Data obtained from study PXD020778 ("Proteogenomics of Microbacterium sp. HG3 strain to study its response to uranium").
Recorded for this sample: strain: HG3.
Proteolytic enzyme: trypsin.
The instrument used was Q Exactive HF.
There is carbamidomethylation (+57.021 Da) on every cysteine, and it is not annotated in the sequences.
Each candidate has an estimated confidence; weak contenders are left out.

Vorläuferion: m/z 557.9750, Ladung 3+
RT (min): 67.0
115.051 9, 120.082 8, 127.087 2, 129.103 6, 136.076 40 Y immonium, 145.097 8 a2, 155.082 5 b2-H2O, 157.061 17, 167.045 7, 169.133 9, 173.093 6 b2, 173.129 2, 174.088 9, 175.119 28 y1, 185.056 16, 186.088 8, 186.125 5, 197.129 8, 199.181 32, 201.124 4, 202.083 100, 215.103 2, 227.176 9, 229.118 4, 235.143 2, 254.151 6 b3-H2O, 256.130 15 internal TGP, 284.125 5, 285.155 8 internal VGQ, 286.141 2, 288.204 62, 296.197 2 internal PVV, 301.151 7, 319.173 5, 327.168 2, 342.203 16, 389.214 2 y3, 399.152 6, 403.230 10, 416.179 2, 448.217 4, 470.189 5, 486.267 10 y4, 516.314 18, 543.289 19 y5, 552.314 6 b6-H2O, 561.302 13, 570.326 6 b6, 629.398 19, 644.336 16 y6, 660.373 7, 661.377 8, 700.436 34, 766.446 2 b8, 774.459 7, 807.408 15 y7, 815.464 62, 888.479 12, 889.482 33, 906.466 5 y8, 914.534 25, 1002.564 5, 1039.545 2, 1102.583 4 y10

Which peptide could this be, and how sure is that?
  ATVGQLPVVYTGPVDR 0.99
Probably mixed in: IIDLVLESGR, 2+, precursor 557.83. Ions: b2 227.176, y3 319.173, b3 342.203, y4 448.217, y5 561.302, y8 888.479